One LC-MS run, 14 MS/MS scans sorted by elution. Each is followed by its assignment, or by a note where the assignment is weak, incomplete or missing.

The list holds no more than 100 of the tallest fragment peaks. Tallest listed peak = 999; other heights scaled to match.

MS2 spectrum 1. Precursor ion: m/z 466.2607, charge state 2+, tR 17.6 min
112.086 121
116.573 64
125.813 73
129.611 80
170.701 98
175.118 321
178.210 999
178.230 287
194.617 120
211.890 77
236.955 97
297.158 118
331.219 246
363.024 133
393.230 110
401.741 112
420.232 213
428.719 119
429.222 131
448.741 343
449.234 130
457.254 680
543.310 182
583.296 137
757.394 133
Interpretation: unidentified

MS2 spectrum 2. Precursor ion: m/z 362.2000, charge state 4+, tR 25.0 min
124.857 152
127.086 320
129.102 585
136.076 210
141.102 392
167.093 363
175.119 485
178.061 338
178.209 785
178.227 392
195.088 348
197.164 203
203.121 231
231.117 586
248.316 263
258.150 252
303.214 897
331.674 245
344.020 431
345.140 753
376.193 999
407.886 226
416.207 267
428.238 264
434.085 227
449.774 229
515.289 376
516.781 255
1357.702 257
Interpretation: no peptide assigned

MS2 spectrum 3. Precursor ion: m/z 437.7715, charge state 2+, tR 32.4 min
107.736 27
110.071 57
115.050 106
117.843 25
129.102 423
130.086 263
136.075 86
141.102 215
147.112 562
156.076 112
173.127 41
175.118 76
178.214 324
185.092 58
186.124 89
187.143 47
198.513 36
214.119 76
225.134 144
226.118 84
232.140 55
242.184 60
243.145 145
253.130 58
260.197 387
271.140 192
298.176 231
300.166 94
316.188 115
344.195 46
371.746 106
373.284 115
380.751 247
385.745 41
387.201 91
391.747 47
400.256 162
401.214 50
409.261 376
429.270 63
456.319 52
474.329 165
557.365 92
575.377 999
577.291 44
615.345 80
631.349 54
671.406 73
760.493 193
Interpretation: GK[GG]TTLLK
Match confidence: 70%
Other possibilities: GK[GG]TTILK, probability 20%
These differ only by I and L, which have the same mass.
Fragment matches under the best match: 129.102 is y1-H2O, 130.086 is y1-NH3, 147.112 is y1, 242.184 is y2-H2O, 260.197 is y2, 298.176 is int(TTL-H2O), 300.166 is b2, 316.188 is int(TTL), 344.195 is int(K[GG]T), 373.284 is y3, 400.256 is y6-H2O²⁺, 401.214 is b3, 409.261 is y6²⁺, 429.270 is int(TTLL), 456.319 is y4-H2O, 474.329 is y4, 557.365 is y5-H2O, 575.377 is y5, 615.345 is b5

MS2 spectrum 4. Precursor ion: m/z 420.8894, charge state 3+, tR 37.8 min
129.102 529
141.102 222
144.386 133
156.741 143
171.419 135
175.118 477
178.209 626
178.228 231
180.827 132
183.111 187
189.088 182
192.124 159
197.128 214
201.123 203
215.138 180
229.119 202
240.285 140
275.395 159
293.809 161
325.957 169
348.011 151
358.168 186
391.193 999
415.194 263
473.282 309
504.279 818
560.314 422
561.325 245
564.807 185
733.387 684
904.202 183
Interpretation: LDGK[GG]TQISER
Match confidence: 90%
Other possibilities: n/a
Elemental formula: C51H89N17O20; Precursor error: -0.5 ppm; Protein: SWI/SNF-related matrix-associated actin-dependent regulator of chromatin subfamily A containing DEAD/H box 1 (SMARCAD1, Q9H4L7); Location: 900-909
Fragment matches: 175.118 is y1, 201.123 is a2, 229.119 is b2, 391.193 is y3, 415.194 is int(DGK[GG]), 504.279 is y4, 733.387 is y6

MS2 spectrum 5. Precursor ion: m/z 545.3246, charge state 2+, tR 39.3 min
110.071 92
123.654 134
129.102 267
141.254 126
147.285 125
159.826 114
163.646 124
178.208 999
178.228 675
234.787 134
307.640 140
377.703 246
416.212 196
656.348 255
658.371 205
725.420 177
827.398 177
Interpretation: KHVVPLPDGK
Match confidence: 60%
Other possibilities: n/a
Fragment matches: 110.071 is H immonium, 129.102 is y1-H2O, 416.212 is y4, 725.420 is y7

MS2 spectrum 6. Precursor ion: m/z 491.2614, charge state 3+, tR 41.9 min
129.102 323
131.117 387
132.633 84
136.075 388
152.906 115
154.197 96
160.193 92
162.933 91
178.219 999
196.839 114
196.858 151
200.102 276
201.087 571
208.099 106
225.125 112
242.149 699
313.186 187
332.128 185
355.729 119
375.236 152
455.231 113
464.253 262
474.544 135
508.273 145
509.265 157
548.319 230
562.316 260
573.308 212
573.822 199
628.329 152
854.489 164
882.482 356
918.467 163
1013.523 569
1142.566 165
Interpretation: LQAEK[GG]SRPVMQA
Match confidence: 80%
Other possibilities: n/a
Fragment matches: 200.102 is y2-H2O, 201.087 is y2-NH3, 225.125 is b2-NH3, 242.149 is b2, 313.186 is b3, 332.128 is y3-NH3, 464.253 is b7²⁺, 562.316 is b9²⁺, 1013.523 is y8-NH3, 1142.566 is y9-NH3

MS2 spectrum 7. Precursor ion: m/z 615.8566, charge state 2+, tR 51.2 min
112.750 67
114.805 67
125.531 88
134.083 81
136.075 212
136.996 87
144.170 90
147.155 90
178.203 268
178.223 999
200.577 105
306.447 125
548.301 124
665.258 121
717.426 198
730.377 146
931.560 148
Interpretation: EGLTIK[GG]NITK
Match confidence: 45%
Other possibilities: EGLTIKNITK[GG], probability 15%
Too few site-determining ions to place the modification firmly.
Fragment matches under the best match: 717.426 is y5, 931.560 is y7

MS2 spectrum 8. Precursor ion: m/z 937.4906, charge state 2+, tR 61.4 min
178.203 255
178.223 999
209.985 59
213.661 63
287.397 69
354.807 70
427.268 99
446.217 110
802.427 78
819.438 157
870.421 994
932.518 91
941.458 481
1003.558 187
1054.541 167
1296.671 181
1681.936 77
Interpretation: no reliable match

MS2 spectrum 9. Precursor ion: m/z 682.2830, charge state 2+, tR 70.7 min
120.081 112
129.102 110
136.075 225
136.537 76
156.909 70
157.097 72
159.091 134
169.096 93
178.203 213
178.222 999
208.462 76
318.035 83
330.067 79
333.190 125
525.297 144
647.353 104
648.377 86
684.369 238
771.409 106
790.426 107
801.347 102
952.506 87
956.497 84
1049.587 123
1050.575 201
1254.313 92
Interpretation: FDSTFM[Oxidation]NGDSAR
Match confidence: 50%
Other possibilities: n/a
Fragment matches: 120.081 is F immonium, 333.190 is y3

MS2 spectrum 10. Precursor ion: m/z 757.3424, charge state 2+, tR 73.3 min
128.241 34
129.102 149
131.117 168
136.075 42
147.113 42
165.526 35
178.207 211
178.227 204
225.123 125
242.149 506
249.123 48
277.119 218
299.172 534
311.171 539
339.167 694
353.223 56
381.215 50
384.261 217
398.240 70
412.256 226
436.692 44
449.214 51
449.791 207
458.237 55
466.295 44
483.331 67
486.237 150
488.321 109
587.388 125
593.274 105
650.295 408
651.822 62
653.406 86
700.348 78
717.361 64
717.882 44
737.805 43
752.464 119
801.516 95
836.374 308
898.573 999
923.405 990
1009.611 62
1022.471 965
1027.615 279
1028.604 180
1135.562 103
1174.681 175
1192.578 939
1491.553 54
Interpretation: unknown

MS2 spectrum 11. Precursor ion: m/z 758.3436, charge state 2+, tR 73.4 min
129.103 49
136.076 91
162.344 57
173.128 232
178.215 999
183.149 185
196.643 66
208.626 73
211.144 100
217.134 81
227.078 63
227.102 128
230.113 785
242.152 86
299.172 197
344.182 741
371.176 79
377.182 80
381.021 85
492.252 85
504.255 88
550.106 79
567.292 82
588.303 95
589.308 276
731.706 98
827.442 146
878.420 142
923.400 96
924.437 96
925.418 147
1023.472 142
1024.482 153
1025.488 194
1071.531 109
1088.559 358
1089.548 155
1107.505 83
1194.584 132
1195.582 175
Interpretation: no confident match

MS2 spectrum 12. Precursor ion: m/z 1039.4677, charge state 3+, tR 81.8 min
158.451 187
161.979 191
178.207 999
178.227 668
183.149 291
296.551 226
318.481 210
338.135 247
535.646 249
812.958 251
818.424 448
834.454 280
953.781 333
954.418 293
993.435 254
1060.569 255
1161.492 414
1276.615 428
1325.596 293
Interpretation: not identified

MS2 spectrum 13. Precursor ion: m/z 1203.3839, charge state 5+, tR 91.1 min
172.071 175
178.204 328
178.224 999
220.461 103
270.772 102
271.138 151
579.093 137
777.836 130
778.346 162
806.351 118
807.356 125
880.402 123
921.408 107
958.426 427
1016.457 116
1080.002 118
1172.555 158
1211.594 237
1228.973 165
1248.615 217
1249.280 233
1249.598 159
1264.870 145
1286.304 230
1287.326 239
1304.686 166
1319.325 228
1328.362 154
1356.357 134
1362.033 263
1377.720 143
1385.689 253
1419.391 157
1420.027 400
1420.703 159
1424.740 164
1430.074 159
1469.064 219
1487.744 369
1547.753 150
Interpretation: unidentified

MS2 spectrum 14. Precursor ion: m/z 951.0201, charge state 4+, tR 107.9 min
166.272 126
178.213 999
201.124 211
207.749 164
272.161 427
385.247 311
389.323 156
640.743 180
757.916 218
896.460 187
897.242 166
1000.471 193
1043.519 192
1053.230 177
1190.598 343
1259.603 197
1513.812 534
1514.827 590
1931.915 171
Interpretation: SLALIFNSLQGQLHPTPDLK[GG]PLLSNEVIWLDSK
Match confidence: 60%
Other possibilities: n/a
Fragment matches: 201.124 is b2, 272.161 is b3, 385.247 is b4, 1190.598 is y10, 1513.812 is y13, 1514.827 is y13+i

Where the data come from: Sample source (organism): Homo sapiens. Sample conditions: strain: HEK293T; material: cells; genotype: mysterin RING finger mutant (H4014N) overexpression; extract: K-ε-GG ubiquitin remnant peptide enrichment. Digest: trypsin. Peptides were fragmented with HCD and the spectra were recorded on Orbitrap Fusion Lumos.